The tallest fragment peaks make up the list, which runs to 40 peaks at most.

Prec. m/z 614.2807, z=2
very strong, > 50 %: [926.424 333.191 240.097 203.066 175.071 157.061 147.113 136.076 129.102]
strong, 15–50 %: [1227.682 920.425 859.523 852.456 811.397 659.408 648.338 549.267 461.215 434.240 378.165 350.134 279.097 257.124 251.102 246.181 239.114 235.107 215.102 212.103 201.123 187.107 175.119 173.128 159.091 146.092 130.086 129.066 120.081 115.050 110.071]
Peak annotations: 147.113: y1, 333.191: y2, 434.240: y3, 549.267: y4, 648.338: y5, 811.397: y6, 926.424: y7, 203.066: b2, 129.102: y1-H2O, 130.086: y1-NH3, 175.071: a2, 187.107: int. DV-CO, 215.102: int. DV, 251.102: int. DY-CO, 279.097: int. DY, 378.165: int. VDY, 136.076: Imm-Y, 159.091: Imm-W
Potential peptides:
  SDVDYVDTWK - very high
Mods: none; Molecular formula: C55H78N12O20; Monoisotopic mass: 1226.5455 Da; Intensity explained: 58%; Residues the ladder does not order: S1-D2

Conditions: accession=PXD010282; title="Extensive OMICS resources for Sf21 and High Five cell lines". Organisms in this study: Spodoptera frugiperda and Trichoplusia ni. Conditions of this sample: strain: Sf21; material: cells; extract: tryptic peptides, high pH reversed-phase prefractionated; method: MaxQuant Andromeda peak list, HCD FTMS. The proteins underwent trypsin digestion. Where isotope peaks gave a fragment's charge, it was converted to its singly charged m/z.